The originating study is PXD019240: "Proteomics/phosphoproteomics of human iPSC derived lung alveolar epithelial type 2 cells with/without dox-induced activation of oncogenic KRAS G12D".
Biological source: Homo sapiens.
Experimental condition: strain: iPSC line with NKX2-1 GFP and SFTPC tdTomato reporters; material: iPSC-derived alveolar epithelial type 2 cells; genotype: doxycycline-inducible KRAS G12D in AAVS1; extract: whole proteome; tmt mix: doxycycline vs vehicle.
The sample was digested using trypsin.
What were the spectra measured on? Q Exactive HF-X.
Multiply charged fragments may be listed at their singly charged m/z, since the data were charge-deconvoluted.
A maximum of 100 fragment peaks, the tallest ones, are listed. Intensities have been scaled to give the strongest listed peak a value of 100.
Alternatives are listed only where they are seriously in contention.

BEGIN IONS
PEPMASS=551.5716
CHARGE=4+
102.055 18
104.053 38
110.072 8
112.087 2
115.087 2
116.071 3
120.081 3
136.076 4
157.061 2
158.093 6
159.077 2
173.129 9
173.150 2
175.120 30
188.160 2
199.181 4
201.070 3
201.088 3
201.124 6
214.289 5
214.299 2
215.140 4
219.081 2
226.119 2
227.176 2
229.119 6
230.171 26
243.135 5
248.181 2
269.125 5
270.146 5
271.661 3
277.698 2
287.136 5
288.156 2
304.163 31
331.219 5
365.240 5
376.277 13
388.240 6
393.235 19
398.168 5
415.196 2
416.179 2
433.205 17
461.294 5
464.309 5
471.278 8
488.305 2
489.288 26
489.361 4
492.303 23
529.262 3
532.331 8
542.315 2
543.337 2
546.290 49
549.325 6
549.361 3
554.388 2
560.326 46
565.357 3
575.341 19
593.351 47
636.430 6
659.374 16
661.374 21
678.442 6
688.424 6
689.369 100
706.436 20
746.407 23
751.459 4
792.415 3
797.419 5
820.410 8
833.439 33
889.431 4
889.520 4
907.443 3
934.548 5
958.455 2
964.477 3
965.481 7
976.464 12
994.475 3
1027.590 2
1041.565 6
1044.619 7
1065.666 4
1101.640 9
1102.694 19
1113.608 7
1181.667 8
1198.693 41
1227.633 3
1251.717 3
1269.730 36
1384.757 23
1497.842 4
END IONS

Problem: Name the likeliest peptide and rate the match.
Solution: (tmt)-YVTIIDAPGHRDFIK(tmt)
Probability: 99%

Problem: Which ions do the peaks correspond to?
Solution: [(110.072, "immonium H"), (112.087, "immonium R-NH3"), (120.081, "immonium F"), (136.076, "immonium Y"), (226.119, "int. APG"), (230.171, "tag ion"), (365.240, "a1+"), (376.277, "y1+"), (393.235, "b1+"), (464.309, "a2+"), (489.361, "y2+"), (492.303, "b2+"), (542.315, "y7-H2O++"), (565.357, "a3+"), (575.341, "b3-H2O+"), (593.351, "b3+"), (636.430, "y3+"), (678.442, "a4+"), (688.424, "b4-H2O+"), (706.436, "b4+"), (751.459, "y4+"), (934.548, "b6+"), (1027.590, "y6-NH3+"), (1044.619, "y6+"), (1101.640, "y7+"), (1181.667, "y8-NH3+"), (1198.693, "y8+"), (1251.717, "y9-H2O+"), (1269.730, "y9+"), (1384.757, "y10+"), (1497.842, "y11+")]

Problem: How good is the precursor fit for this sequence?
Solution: Against the calculated m/z of 551.5714, the error is +0.3 ppm.